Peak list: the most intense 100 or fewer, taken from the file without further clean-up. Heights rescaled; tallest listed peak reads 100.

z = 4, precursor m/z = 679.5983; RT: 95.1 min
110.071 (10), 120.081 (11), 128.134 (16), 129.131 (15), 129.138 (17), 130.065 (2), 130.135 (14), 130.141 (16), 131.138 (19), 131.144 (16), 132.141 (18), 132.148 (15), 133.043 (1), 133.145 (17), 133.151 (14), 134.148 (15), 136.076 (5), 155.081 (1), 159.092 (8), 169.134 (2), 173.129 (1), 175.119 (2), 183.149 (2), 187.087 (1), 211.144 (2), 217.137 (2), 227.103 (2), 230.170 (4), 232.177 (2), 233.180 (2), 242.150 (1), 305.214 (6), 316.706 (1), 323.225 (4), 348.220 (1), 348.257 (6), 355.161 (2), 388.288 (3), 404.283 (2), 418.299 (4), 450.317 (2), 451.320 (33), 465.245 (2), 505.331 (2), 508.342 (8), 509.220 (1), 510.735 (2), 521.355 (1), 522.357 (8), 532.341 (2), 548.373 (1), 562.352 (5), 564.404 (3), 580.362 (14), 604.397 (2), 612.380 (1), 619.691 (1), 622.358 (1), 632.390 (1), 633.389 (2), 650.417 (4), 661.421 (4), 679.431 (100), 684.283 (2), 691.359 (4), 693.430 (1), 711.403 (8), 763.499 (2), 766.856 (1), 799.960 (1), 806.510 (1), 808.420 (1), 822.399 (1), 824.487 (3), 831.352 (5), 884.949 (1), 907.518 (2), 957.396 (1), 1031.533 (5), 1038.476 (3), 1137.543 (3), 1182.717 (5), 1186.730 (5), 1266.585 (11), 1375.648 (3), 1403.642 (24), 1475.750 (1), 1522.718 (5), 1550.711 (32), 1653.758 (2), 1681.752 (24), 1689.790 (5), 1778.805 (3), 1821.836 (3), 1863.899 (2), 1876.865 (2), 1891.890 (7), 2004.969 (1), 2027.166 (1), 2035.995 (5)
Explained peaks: 451.320 y1 +K[+304.2071], 580.362 y2 +E, 711.403 y3 +M, 824.487 y4 +L, 691.359 b4, 822.399 b5 +M, 1038.476 b7 +SE, 1137.543 b8 +V, 1266.585 b9 +E, 1403.642 b10 +H, 1550.711 b11 +F, 1681.752 b12 +M, 1778.805 b13 +P, 1891.890 b14 +I, 2004.969 b15 +L, 562.352 y2-H2O, 766.856 b11-H2O 2+, 1375.648 a10, 1522.718 a11, 1653.758 a12, 1863.899 a14, 183.149 int(PI-CO), 211.144 int(PI), 110.071 immonium H, 120.081 immonium F, 305.214 cleaved tag, 128.134 reporter ion, 129.131 reporter ion, 129.138 reporter ion, 130.135 reporter ion, 130.141 reporter ion, 131.138 reporter ion, 131.144 reporter ion, 132.141 reporter ion, 132.148 reporter ion, 133.145 reporter ion, 133.151 reporter ion, 134.148 reporter ion
Best hit: [+304.2071]-GDVDMSEVEHFMPILMEK[+304.2071] [0.99]
PTMs: a TMTpro tag on the N-terminus and a TMTpro tag on K18
Formula: C107[13C]14H193N23[15N]4O36S3
Monoisotopic mass: 2714.3615 Da
Precursor mass error: +1.0 ppm
Explained intensity: 62%
Cleavages seen: 13 of 17
Organism: Rattus norvegicus
Order not fixed by the main ion series: G1-D4, S6-E7

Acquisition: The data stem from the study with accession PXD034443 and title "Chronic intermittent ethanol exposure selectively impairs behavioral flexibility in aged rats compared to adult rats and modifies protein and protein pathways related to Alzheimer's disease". The specimen is from Rattus norvegicus. Sample conditions: material: hippocampus; time: aged (70 weeks old at start); tmt mix: ethanol gavage and water gavage rats; fraction: 24. Digested with trypsin. The spectra were recorded on Q Exactive HF.